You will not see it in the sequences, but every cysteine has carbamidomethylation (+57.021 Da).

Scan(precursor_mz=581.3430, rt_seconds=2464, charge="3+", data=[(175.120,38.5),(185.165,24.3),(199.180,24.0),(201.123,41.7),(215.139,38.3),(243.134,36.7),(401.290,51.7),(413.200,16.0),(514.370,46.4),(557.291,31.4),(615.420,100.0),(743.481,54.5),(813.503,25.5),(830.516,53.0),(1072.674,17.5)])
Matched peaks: y1 175.120 | b2 201.123 | int(TI) 215.139 | int(LE) 243.134 | y3 401.290 | y4 514.370 | b5 557.291 | y5 615.420 | y6 743.481 | y7 830.516
Best hit: LSEQVLELSQTILIR (99%)
Chemical formula: C77H136N20O25; Monoisotopic mass: 1740.9985 Da; Mass error: +4.9 ppm; Share of listed intensity explained: 82%; Residues the ladder does not order: L1-S2, E3-V5, L6-L8

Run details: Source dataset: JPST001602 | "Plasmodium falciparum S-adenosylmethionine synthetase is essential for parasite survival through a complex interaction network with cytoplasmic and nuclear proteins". Sample conditions: organism: Plasmodium falciparum; strain: NF54; extract: streptavidin pull-down of biotinylated proteins; method: nanoLC-MS/MS Orbitrap Exploris 480 DDA positive mode. Proteolytic enzyme: trypsin. The data were collected using HCD fragmentation.